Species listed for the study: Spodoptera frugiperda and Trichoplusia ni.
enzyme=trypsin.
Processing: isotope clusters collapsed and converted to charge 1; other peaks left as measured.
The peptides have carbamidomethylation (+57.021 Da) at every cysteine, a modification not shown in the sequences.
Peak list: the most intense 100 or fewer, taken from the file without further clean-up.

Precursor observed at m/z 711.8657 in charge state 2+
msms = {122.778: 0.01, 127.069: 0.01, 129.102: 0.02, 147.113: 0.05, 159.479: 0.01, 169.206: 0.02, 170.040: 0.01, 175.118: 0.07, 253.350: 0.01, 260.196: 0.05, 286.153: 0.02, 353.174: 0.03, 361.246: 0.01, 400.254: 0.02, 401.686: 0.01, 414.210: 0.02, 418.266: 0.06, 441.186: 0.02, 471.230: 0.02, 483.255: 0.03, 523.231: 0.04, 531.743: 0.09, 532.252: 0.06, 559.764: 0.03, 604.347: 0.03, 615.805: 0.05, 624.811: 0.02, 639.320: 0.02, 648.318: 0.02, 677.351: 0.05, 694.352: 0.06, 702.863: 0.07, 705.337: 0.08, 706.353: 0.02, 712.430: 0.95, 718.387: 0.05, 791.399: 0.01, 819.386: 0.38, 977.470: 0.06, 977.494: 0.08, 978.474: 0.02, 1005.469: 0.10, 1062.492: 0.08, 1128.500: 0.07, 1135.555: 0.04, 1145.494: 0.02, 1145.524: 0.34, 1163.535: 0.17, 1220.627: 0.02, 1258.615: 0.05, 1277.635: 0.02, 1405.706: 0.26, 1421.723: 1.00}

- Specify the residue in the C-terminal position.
  Lysine (K).

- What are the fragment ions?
  147.11 (y1 +K) | 260.20 (y2 +L) | 361.25 (y3 +T) | 418.27 (y4 +G) | 604.35 (y5 +W) | 718.39 (y6 +N) | 286.15 (b2 +RE) | 414.21 (b4 +GA) | 471.23 (b5 +G) | 705.34 (b7 +PH) | 353.17 (b7 2+) | 819.39 (b8 +N) | 1005.47 (b9 +W) | 1062.49 (b10 +G) | 531.74 (b10 2+) | 1163.54 (b11 +T) | 129.10 (y1-H2O) | 400.25 (y4-H2O) | 624.81 (y12-H2O 2+) | 401.69 (b8-NH3 2+) | 523.23 (b10-NH3 2+) | 1145.52 (b11-H2O) | 1258.62 (b12-H2O) | 677.35 (a7) | 977.47 (a9) | 702.86 (p-H2O 2+) | 978.47 (a9 13C)

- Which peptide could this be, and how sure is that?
  1. REGAGPHNWGTLK - 99%